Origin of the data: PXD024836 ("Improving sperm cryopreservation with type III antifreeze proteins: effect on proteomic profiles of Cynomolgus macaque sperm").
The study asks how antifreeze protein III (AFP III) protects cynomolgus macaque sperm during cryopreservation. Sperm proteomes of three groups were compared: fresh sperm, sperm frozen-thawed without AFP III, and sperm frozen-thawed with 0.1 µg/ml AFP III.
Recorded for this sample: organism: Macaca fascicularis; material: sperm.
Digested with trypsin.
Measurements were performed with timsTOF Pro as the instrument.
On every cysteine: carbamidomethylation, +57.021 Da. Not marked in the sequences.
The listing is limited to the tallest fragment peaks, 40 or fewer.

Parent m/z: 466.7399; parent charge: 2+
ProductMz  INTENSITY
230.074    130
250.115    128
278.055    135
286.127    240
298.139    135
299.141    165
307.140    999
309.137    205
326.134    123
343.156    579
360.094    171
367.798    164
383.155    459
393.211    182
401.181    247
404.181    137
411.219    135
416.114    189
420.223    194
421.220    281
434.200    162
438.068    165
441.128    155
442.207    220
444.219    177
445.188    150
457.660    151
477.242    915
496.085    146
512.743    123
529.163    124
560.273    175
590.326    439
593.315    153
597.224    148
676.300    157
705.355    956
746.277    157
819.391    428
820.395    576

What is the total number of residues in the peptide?
8 residues long.

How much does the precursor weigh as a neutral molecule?
931.465 Da, the result of (m/z minus 1.00728) times 2.

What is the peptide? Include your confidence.
LNDIGICK 0.99

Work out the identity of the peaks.
307.140 y2 +CK; 420.223 y3 +I; 477.242 y4 +G; 590.326 y5 +I; 705.355 y6 +D; 819.391 y7 +N; 343.156 b3 +LND; 326.134 b3-NH3; 230.074 ND internal; 444.219 IGIC internal

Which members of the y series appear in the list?
y2, y3, y4, y5, y6 and y7.

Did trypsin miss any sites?
No missed cleavages.

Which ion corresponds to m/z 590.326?
Identity of m/z 590.326: y5 - the last 5 residues (IGICK), charge 1+.

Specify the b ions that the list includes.
b3.